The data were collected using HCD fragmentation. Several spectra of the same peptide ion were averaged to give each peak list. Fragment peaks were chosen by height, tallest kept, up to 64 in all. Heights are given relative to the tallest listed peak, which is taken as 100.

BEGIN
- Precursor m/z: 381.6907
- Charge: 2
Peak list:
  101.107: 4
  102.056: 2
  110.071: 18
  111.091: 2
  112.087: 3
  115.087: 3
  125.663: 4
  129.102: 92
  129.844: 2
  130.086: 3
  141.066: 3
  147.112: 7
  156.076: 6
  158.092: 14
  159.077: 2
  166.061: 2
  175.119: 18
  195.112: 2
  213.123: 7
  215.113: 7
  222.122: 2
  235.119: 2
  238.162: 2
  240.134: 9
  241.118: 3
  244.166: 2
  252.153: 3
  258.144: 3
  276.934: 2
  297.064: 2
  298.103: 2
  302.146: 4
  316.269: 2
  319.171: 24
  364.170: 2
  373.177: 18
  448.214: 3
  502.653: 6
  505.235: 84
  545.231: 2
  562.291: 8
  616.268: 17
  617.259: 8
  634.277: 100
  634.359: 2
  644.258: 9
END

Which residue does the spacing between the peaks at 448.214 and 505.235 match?
Gap: 57.021 | Match: glycine (G) | Residue mass: 57.021

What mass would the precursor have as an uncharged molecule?
761.367 Da, the result of (m/z minus 1.00728) times 2.

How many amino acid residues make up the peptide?
Residue count: 7.

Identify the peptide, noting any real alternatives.
  KEGESGR - secure, 99%

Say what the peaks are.
- 101.107: a1
- 102.056: imm. E
- 112.087: imm. R-17
- 158.092: y1-17
- 175.119: y1
- 215.113: y2-17
- 240.134: b2-18
- 241.118: b2-17
- 258.144: b2
- 302.146: y3-17
- 319.171: y3
- 373.177: prec-17(2+)
- 448.214: y4
- 505.235: y5
- 616.268: y6-18
- 634.277: y6

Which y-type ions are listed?
y1, y3, y4, y5 and y6.

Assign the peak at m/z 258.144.
The signal at m/z 258.144 is annotated b2: the first 2 residues (KE), charge 1+.